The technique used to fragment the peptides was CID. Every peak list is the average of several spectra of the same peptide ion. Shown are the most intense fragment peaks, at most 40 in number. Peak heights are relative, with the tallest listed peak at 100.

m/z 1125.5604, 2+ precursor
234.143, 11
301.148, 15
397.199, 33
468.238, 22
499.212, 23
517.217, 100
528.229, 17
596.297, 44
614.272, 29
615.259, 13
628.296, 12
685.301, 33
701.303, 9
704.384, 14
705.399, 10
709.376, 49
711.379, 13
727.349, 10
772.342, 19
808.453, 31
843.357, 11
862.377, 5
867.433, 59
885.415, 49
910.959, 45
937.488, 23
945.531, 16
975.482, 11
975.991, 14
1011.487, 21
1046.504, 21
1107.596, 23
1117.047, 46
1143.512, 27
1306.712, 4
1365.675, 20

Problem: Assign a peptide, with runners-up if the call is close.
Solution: SAAAESPASIEEGIEVLQAYSK
Confidence: 99%

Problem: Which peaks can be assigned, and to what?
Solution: y2 234.143, b4 301.148, y3 397.199, y4 468.238, b6-H2O 499.212, b6 517.217, y5 596.297, b7 614.272, b8 685.301, y6 709.376, b9 772.342, y7 808.453, y16++ 867.433, b10 885.415, y17++ 910.959, y8 937.488, y18++ 975.482, y18++ isotope 975.991, y20++ 1046.504, y10 1107.596, precursor-NH3++ 1117.047, b12 1143.512, y12 1365.675

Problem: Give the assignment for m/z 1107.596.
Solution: The ion at m/z 1107.596 is y10, corresponding to the last 10 residues (GIEVLQAYSK), charge 1+.

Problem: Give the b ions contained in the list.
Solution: b4, b6, b7, b8, b9, b10 and b12.

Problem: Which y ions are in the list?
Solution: y2, y3, y4, y5, y6, y7, y8, y10, y12, y16, y17, y18 and y20.

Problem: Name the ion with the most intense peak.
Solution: At m/z 517.217: b6, corresponding to the first 6 residues (SAAAES), charge 1+.